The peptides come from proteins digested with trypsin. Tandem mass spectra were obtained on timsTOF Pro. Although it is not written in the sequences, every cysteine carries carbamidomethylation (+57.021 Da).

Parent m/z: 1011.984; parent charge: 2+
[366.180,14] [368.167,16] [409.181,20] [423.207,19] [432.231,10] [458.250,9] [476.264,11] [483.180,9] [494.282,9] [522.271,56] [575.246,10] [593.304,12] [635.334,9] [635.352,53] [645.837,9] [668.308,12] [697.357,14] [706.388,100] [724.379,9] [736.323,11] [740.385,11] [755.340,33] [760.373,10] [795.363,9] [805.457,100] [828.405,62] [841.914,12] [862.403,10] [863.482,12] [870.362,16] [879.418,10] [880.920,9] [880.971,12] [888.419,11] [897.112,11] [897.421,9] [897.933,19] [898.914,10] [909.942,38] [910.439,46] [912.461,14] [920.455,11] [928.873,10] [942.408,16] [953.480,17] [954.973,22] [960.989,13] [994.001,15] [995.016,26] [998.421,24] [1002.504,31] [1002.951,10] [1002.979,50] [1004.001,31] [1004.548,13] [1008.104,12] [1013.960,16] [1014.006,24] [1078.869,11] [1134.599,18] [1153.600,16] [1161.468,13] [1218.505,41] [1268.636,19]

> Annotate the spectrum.
- b(3), 366.180
- y(2), 368.167
- DHGV internal, 409.181
- b(4), 423.207
- y(3), 483.180
- b(5), 522.271
- b(6), 635.352
- y(5), 668.308
- b(7), 706.388
- y(6), 755.340
- b(8), 805.457
- b(17)^2+, 828.405
- y(7), 870.362
- y(17)^2+, 897.933
- b(18)^2+, 909.942
- b(18)^2+ 13C, 910.439
- y(9), 998.421
- precursor-18^2+, 1002.979
- b(12), 1153.600
- y(10), 1161.468
- y(11), 1218.505
- b(13), 1268.636

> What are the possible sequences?
LDHGVLAVGYGADSGKDYW, 0.99

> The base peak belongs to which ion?
m/z 706.388: b(7), the first 7 residues (LDHGVLA), charge 1+.

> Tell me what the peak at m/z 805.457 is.
The ion b(8) gives the peak at m/z 805.457; it corresponds to the first 8 residues (LDHGVLAV), charge 1+.

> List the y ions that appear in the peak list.
y2, y3, y5, y6, y7, y9, y10, y11 and y17.